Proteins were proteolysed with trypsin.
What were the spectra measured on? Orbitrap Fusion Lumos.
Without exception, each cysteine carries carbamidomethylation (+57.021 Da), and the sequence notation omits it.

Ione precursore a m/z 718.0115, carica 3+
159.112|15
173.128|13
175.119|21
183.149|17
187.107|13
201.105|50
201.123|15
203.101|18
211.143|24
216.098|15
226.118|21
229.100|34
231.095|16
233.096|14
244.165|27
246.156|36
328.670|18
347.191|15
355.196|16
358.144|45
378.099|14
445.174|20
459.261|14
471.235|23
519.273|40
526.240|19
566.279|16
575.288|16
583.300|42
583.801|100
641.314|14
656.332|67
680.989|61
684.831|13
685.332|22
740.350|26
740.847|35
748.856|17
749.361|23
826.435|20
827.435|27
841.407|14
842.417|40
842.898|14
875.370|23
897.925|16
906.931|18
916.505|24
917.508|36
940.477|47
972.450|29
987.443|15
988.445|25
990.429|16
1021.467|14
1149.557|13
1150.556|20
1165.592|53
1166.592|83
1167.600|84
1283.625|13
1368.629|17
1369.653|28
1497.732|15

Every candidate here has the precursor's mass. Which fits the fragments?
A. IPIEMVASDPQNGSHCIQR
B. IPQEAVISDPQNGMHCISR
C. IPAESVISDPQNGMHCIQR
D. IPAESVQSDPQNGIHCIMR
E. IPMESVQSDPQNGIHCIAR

Final answer: E, IPMESVQSDPQNGIHCIAR. Count the b and y ions that match: 2 for A, 3 for B, 2 for C, 2 for D and 12 for E.

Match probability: 0.99
Peaks accounted for:
| m/z | ion |
|---|---|
| 175.12 | y1 |
| 183.15 | a2 |
| 211.14 | b2 |
| 246.16 | y2 |
| 328.67 | y5^2 |
| 358.14 | PME internal |
| 445.17 | PMES internal |
| 519.27 | y4 |
| 583.30 | y10^2 |
| 656.33 | y5 |
| 826.44 | y7 |
| 841.41 | y15^2 |
| 940.48 | y8 |
| 987.44 | b9 |
| 1165.59 | y10 |